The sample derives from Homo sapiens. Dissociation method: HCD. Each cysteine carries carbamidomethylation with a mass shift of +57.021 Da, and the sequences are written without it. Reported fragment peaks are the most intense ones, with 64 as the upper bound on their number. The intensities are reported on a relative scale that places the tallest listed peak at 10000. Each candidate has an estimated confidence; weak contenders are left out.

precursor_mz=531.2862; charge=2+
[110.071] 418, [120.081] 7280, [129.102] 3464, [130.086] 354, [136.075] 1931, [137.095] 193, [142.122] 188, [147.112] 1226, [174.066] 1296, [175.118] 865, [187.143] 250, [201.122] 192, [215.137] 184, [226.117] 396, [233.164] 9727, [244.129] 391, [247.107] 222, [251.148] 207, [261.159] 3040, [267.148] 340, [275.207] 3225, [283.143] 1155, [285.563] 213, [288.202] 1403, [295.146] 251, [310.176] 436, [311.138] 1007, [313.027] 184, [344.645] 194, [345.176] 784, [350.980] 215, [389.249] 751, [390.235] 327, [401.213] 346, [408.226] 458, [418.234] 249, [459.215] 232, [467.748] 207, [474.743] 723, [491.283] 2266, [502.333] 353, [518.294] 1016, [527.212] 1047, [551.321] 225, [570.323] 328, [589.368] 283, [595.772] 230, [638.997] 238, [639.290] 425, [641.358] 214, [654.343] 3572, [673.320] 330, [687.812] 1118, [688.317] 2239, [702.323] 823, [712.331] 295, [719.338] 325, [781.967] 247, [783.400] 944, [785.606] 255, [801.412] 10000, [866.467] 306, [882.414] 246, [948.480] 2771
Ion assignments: y1+ (147.112), y2+ (275.207), y3+ (390.235), y4+ (491.283), y5+ (654.343), y6+ (801.412), y6++ (401.213), y7+ (948.480), y7++ (474.743), b2+ (261.159), b3+ (408.226), y1-H2O+ (129.102), y1-NH3+ (130.086), y6-H2O+ (783.400), a2+ (233.164), internal-DK (244.129), internal-FF-CO (267.148), internal-FY-CO (283.143), internal-FF (295.146), internal-FY (311.138), internal-TDK (345.176), internal-FYTD (527.212), imm(F) (120.081), imm(Y) (136.075)
Putative IDs:
#1 LFFYTDKK, 0.99
Modified residues: none
Calculated mass: 1060.5593 Da
Share of listed intensity explained: 76%
Cleavages seen: 7 of 7
Taxon: Homo sapiens
Order not fixed by the main ion series: none